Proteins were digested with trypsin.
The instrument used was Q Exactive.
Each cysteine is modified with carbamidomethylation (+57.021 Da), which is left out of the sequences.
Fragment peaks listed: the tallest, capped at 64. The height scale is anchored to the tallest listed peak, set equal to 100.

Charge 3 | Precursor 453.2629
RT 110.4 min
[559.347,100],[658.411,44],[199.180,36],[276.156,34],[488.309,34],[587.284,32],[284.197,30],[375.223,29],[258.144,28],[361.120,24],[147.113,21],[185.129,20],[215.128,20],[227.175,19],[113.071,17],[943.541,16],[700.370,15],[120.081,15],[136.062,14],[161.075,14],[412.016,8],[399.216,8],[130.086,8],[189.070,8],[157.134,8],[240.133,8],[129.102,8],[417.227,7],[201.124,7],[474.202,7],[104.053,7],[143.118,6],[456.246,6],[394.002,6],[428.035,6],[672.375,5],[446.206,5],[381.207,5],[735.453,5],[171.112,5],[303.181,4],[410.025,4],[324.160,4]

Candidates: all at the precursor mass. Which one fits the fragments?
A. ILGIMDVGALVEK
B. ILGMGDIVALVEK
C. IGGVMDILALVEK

B, namely ILGMGDIVALVEK. Match counts for b and y ions: 7 for A, 11 for B and 6 for C.

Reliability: very strong
Peak identities:
y(5) 559.347
y(6) 658.411
a(2) 199.180
y(2) 276.156
y(4) 488.309
b(6) 587.284
b(3) 284.197
y(3) 375.223
y(2)-H2O 258.144
internal GMGD 361.120
y(1) 147.113
internal AL 185.129
b(2) 227.175
y(9) 943.541
b(7) 700.370
internal GM-CO 161.075
y(1)-NH3 130.086
internal GM 189.070
internal AL-CO 157.134
y(1)-H2O 129.102
imm(M) 104.053
internal LG-CO 143.118
a(7) 672.375
internal LG 171.112